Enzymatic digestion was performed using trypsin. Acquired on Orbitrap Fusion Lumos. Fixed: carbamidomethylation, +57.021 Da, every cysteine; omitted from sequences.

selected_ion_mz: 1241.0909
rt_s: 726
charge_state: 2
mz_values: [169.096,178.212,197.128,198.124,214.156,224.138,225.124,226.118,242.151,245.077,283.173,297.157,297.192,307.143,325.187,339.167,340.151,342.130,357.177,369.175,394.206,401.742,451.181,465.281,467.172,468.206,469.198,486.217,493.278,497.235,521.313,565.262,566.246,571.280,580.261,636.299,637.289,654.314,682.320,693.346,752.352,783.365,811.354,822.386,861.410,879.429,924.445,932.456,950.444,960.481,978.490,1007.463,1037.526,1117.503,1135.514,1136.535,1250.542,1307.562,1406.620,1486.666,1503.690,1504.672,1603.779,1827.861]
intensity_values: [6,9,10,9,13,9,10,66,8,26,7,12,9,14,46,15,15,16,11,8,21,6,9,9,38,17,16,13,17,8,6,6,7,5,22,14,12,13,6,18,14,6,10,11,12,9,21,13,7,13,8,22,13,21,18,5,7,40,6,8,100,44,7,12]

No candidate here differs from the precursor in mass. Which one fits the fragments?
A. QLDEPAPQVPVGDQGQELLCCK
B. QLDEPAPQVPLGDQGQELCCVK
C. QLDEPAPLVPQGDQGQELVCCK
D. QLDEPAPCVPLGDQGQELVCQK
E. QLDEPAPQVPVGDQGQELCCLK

Option A: QLDEPAPQVPVGDQGQELLCCK. Series b and y, matched ions: 20 for A, 11 for B, 8 for C, 5 for D and 18 for E.

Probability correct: 99%
Fragment ions:
169.096: int. PA
197.128: int. VP
198.124: int. PQ-28
214.156: a_2
224.138: b_2-18
225.124: b_2-17
226.118: int. PQ
242.151: b_2
245.077: int. DE
297.157: int. APQ
307.143: y_2
325.187: int. PQV
339.167: b_3-18
340.151: b_3-17
342.130: int. DEP
357.177: b_3
369.175: int. PVGD
394.206: int. PAPQ
467.172: y_3
468.206: b_4-18
469.198: b_4-17
486.217: b_4
493.278: int. PAPQV
497.235: int. PVGDQ
565.262: b_5-18
566.246: b_5-17
580.261: y_4
636.299: b_6-18
637.289: b_6-17
654.314: b_6
693.346: y_5
752.352: y_13^2
822.386: y_6
861.410: b_8-18
879.429: b_8
950.444: y_7
960.481: b_9-18
978.490: b_9
1007.463: y_8
1117.503: y_9-18
1135.514: y_9
1250.542: y_10
1307.562: y_11
1406.620: y_12
1486.666: y_13-17
1503.690: y_13
1827.861: y_16